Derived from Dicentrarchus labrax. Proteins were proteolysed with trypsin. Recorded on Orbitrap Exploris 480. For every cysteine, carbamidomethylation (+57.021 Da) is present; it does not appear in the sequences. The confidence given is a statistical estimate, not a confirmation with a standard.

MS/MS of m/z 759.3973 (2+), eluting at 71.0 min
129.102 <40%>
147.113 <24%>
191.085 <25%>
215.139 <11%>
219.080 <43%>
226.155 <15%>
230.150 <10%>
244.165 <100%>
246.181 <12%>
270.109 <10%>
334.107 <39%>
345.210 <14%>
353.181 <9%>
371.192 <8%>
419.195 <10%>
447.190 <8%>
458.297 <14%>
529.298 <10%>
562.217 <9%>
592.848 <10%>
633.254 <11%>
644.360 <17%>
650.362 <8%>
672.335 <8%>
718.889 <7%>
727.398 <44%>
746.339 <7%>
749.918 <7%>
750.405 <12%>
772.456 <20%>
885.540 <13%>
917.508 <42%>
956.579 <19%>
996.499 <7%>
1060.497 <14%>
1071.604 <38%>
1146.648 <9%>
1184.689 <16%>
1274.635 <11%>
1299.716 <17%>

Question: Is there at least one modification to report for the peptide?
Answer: Yes, it is modified: oxidation on M1.

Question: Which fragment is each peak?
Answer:
mz,ion
244.165,y2
727.398,prec-64^2
219.080,b2
129.102,y1-18
334.107,b3
1071.604,y10
191.085,a2
147.113,y1
772.456,y7
956.579,y9
644.360,y6
1299.716,y12
1184.689,y11
226.155,y2-18
345.210,y3
458.297,y4
1060.497,b10
885.540,y8
215.139,IT internal
633.254,b6
1274.635,b12
270.109,b3-64
419.195,a4
592.848,y11^2
562.217,b5
447.190,b4
650.362,y12^2
996.499,b10-64
746.339,b7

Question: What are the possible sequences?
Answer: M(+15.99)ADIDALKADITPK
Assignment confidence: 99%

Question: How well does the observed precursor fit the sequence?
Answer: Theory gives m/z 759.3976; the error is then -0.4 ppm.

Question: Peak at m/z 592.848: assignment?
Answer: You are looking at y11^2 at m/z 592.848, which corresponds to the last 11 residues (IDALKADITPK), charge 2+.